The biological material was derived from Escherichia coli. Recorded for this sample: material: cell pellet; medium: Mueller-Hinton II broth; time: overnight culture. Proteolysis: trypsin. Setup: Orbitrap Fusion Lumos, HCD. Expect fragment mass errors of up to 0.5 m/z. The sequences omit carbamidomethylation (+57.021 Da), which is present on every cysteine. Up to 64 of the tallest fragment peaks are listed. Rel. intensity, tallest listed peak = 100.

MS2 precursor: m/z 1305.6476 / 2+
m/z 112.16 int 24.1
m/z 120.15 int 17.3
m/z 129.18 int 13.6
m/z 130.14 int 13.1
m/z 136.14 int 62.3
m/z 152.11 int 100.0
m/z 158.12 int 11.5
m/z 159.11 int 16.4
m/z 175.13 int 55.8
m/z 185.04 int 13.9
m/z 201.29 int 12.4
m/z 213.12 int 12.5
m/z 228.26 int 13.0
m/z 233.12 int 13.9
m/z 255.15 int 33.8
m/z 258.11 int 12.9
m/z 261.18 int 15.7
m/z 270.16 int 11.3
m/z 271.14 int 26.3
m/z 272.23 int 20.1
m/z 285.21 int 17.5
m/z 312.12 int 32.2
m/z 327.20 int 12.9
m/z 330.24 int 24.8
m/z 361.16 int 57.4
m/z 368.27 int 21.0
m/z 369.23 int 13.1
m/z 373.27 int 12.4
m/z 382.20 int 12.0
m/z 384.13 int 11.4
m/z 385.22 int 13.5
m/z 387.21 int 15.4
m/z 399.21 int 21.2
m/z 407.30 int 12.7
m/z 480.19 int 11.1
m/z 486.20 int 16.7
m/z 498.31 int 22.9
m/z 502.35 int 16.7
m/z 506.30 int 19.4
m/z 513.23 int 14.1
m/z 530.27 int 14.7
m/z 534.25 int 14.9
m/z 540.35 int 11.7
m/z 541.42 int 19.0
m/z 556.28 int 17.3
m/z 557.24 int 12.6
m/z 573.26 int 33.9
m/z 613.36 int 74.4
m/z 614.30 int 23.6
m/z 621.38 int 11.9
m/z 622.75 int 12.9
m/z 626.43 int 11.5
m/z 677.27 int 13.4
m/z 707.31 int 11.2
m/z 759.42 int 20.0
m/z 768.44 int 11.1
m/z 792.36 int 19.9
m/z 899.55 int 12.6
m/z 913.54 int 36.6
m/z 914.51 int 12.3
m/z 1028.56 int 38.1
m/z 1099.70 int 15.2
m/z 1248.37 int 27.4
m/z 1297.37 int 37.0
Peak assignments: [(158.12, "y1-NH3"), (159.11, "imm(W)"), (175.13, "y1"), (255.15, "b2-NH3"), (361.16, "y3"), (368.27, "b3-NH3"), (385.22, "b3"), (498.31, "b4"), (556.28, "y5-NH3"), (573.26, "y5"), (613.36, "b5"), (614.30, "b5 isotope"), (759.42, "y6"), (913.54, "b8"), (914.51, "b8 isotope"), (1028.56, "b9"), (1099.70, "y9 or b10"), (1248.37, "y22++")]
Sequences that fit:
* DRLIDQGDDAIAEVLNLWPDADR (prob. 99%)
Modifications: none
Monoisotopic mass: 2609.2722 Da
Intensity explained: 38%
Backbone bonds with an ion: 10 of 22
Species: Escherichia coli
Measured neutral mass: 2609.281 Da
Residues the ladder does not order: R2-L3, Q6-D8, A10-L17, P19-D20, A21-D22